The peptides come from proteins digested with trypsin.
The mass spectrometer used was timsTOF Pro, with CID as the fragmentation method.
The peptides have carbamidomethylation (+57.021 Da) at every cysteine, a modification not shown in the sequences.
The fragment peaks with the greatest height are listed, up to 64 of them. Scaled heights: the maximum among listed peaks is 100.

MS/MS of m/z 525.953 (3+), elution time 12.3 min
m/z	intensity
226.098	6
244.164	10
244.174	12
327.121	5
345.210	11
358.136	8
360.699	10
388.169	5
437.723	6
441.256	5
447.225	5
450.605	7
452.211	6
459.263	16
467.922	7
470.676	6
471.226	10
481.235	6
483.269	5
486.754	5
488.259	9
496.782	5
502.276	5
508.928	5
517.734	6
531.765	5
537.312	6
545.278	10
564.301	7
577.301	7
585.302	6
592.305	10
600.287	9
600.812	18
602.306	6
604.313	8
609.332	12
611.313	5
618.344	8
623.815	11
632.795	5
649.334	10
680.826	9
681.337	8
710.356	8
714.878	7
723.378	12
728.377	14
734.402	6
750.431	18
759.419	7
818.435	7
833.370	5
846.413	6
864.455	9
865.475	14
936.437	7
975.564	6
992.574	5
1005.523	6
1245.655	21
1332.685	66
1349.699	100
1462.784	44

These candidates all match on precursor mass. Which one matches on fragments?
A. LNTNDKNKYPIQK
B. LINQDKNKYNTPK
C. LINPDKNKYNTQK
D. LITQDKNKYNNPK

B. How many b and y ions match? 1 for A, 8 for B, 3 for C and 4 for D.

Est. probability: 99%
Marked peaks:
* 244.164 = y2
* 345.210 = y3
* 358.136 = int(NQD)
* 459.263 = y4
* 488.259 = y8-NH3²⁺
* 496.782 = y8²⁺
* 545.278 = y9-H2O²⁺
* 604.313 = y5-H2O
* 723.378 = y12-NH3²⁺
* 864.455 = y7
* 1332.685 = b11
* 1349.699 = y11
* 1462.784 = y12